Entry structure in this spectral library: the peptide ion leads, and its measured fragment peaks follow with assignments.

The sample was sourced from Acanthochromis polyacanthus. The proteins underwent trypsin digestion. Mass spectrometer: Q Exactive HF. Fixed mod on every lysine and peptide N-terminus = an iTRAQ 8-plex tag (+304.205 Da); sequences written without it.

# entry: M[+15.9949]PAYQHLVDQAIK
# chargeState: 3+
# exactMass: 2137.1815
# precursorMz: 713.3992
101.071 : 64 = Imm-Q
110.072 : 1000 = Imm-H
136.076 : 136 = Imm-Y
139.087 : 134
141.104 : 108
143.100 : 184
145.110 : 181
147.108 : 162
149.117 : 132
157.097 : 99
159.104 : 54
161.110 : 136
163.098 : 53
165.118 : 86
175.120 : 73
201.183 : 541
203.183 : 117
205.190 : 225
219.194 : 423
221.194 : 68
223.201 : 188
251.150 : 78 = int. HL
305.209 : 146 = tag ion
322.235 : 97
368.224 : 67
388.245 : 137
451.315 : 444 = y1
452.247 : 322 = b1
460.221 : 52 = int. PAYQ
524.763 : 66 = b6^2+
564.398 : 115 = y2
620.338 : 59 = b3
635.437 : 99 = y3
746.469 : 65 = y4-NH3
763.503 : 72 = y4
783.397 : 63 = b4
847.457 : 139 = b5-CH4SO
878.521 : 114 = y5
911.458 : 210 = b5
977.591 : 108 = y6
//
Chance of being right: 0.99